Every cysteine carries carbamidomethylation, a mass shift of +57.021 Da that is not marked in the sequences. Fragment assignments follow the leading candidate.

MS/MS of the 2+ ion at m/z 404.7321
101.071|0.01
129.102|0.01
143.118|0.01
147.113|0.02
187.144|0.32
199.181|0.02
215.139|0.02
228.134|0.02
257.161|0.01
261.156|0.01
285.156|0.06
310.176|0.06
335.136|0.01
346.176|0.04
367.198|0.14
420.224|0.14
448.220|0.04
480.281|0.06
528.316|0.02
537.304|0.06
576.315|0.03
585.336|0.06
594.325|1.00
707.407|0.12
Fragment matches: y(1)+ +K at 147.113 | y(2)+ +Y at 310.176 | y(3)+ +G at 367.198 | y(4)+ +L at 480.281 | y(5)+ +G at 537.304 | y(6)+ +G at 594.325 | y(7)+ +L at 707.407 | b(2)+ +TL at 215.139 | y(1)-H2O+ at 129.102 | a(2)+ at 187.144 | int(LGG) at 228.134 | int(GGLG) at 285.156
ID: TLGGLGYK
Reliability: secure, 99%
Mods: none; Monoisotopic mass: 807.4491 Da; Precursor mass error: +0.7 ppm; Matched intensity: 82%; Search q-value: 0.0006; Precursor neutral mass: 807.450 Da

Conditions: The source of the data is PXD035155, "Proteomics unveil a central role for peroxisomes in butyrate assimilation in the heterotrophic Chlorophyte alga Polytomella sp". Material from Polytomella sp. SAG 198.80 was analysed. Conditions of this sample: strain: SAG 198.80; material: cells; medium: HBP medium with butyrate (1 gC/L); time: exponential growth phase. Enzyme used for proteolysis: trypsin. Recorded on Q Exactive HF.